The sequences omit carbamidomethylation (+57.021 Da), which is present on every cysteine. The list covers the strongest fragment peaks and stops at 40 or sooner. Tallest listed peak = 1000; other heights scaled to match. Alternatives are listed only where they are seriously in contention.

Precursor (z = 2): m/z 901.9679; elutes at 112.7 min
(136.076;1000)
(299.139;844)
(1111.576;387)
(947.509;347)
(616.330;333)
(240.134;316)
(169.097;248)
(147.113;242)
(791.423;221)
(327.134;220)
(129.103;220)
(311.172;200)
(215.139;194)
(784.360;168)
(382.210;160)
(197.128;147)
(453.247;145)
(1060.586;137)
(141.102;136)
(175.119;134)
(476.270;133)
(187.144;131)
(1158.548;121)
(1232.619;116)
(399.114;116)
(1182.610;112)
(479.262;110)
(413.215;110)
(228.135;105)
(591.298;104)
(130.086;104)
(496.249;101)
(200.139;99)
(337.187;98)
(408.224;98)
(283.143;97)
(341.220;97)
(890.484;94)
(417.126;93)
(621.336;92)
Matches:
1) PAPAAAAAAPAAGGAAPAAETK: 90%
Mods: none | Calculated mass: 1801.9323 Da | Precursor error: -6.1 ppm | Share of listed intensity explained: 38% | Bond coverage: 8 of 21 | Species: Caenorhabditis elegans | Cleavage: one end was not made by the enzyme | Order not fixed by the main ion series: P1-A2, P3-A4, P10-A16, P17-T21
Assigned peaks:
(136.076;1000) [none]
(299.139;844) [none]
(1111.576;387) [y13]
(947.509;347) [none]
(616.330;333) [y6]
(240.134;316) [APA internal]
(169.097;248) [b2]
(147.113;242) [y1]
(791.423;221) [none]
(327.134;220) [none]
(129.103;220) [y1-H2O]
(311.172;200) [APAA internal]
(215.139;194) [none]
(784.360;168) [none]
(382.210;160) [PAAAA internal]
(197.128;147) [none]
(453.247;145) [PAAAAA internal]
(1060.586;137) [none]
(141.102;136) [a2]
(175.119;134) [none]
(476.270;133) [none]
(187.144;131) [none]
(1158.548;121) [none]
(1232.619;116) [none]
(399.114;116) [none]
(1182.610;112) [y14]
(479.262;110) [b6]
(413.215;110) [none]
(228.135;105) [none]
(591.298;104) [none]
(130.086;104) [y1-NH3]
(496.249;101) [none]
(200.139;99) [none]
(337.187;98) [b4]
(408.224;98) [b5]
(283.143;97) [none]
(341.220;97) [none]
(890.484;94) [none]
(417.126;93) [none]
(621.336;92) [b8]

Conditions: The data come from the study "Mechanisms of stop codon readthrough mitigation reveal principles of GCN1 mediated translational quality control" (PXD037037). The study's record names Caenorhabditis elegans and Homo sapiens. The proteins were cleaved with trypsin. Instrument and fragmentation method: Q Exactive HF, HCD.